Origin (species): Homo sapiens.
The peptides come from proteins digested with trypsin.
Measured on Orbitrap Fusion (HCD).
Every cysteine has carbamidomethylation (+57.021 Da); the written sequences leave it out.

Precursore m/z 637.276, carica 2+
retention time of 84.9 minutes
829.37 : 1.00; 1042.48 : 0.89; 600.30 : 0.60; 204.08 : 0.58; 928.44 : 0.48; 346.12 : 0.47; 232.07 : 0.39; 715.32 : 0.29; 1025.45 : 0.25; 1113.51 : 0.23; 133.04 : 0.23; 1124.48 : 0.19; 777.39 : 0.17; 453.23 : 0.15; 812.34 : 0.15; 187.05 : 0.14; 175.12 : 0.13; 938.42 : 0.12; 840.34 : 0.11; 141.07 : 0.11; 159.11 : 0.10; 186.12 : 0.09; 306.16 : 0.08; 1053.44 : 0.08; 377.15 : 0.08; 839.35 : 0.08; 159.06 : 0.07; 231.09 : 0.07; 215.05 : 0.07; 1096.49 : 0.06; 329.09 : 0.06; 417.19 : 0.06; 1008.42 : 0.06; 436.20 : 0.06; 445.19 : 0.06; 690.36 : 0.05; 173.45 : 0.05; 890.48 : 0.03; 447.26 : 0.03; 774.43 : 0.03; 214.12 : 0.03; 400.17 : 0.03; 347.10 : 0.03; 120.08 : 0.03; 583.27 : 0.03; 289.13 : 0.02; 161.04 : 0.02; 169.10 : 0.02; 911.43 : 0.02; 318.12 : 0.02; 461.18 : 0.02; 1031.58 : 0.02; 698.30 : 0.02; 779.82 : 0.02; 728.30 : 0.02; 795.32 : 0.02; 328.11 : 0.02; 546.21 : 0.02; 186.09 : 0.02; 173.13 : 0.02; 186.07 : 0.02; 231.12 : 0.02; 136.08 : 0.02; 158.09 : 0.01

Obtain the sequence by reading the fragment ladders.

The neutral mass is 1272.537 Da for the 2+ precursor at m/z 637.276.

Reading the y ions from the C-terminus, with water plus a proton (19.018) as the start:
y1 175.12: +156.10 = R
y2 306.16: +131.04 = M
y3 453.23: +147.07 = F
y4 600.30: +147.07 = F
y5 715.32: +115.02 = D
y6 829.37: +114.05 = N
y7 928.44: +99.07 = V
y8 1042.48: +114.04 = N
y9 1113.51: +71.03 = A
The last y ion falls 160.03 short of MH+, which corresponds to C(+57.02)

b ladder (N-terminus first), start = proton (1.007):
b2 232.07: +231.06 = possibly A + C(+57.02) (order not shown)
b3 346.12: +114.05 = N
b4 445.19: +99.07 = V

Peptide matched to the spectrum: CANVNDFFMR, computed mass 1272.538 Da.

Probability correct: 99%
Matched peaks:
* 175.12 = y1+
* 306.16 = y2+
* 453.23 = y3+
* 600.30 = y4+
* 715.32 = y5+
* 829.37 = y6+
* 928.44 = y7+
* 1042.48 = y8+
* 1113.51 = y9+
* 232.07 = b2+
* 346.12 = b3+
* 445.19 = b4+
* 158.09 = y1-NH3+
* 289.13 = y2-NH3+
* 436.20 = y3-NH3+
* 583.27 = y4-NH3+
* 698.30 = y5-NH3+
* 812.34 = y6-NH3+
* 1025.45 = y8-NH3+
* 1096.49 = y9-NH3+
* 328.11 = b3-H2O+
* 329.09 = b3-NH3+
* 133.04 = a1+
* 204.08 = a2+
* 318.12 = a3+
* 417.19 = a4+
* 186.09 = int AN
* 186.12 = int NV-CO
* 214.12 = int NV
* 377.15 = int NDF
* 120.08 = immonium F